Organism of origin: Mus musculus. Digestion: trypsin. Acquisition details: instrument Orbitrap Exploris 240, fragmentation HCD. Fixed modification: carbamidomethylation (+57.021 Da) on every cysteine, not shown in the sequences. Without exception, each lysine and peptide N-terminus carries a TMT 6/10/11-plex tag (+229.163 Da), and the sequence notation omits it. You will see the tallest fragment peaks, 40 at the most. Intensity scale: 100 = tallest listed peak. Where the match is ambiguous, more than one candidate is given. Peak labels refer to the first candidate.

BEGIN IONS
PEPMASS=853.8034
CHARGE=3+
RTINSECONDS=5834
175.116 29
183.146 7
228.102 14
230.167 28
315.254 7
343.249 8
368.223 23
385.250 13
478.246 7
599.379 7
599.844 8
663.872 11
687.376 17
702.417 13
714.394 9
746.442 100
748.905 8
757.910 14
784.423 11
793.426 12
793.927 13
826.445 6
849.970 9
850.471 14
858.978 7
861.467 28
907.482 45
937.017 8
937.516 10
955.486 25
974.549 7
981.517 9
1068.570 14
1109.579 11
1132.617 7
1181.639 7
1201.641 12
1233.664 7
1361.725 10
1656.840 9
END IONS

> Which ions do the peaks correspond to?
[(175.12, "y1 +R"), (385.25, "y3 +PL"), (599.38, "y5 +LT"), (746.44, "y6 +F"), (861.47, "y7 +N[Deamidated]"), (974.55, "y8 +L"), (1132.62, "y10 +SA"), (1233.66, "y11 +T"), (1361.73, "y12 +Q"), (937.02, "y16++"), (343.25, "b1 +I"), (687.38, "b5"), (599.84, "b9++"), (663.87, "b10++ +Q"), (714.39, "b11++ +T"), (757.91, "b12++ +S"), (793.43, "b13++ +A"), (849.97, "b14++ +L"), (907.48, "b15++ +N[Deamidated]"), (368.22, "y3-NH3"), (826.45, "b6-NH3"), (955.49, "b7-NH3"), (478.25, "b7-NH3++"), (1068.57, "b8-NH3"), (748.91, "b12-H2O++"), (784.42, "b13-H2O++"), (315.25, "a1"), (230.17, "whole tag"), (793.93, "b13++ isotope"), (850.47, "b14++ isotope"), (937.52, "y16++ isotope")]

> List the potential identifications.
IGTADRELIQTSALN[Deamidated]FLTPLR (99%)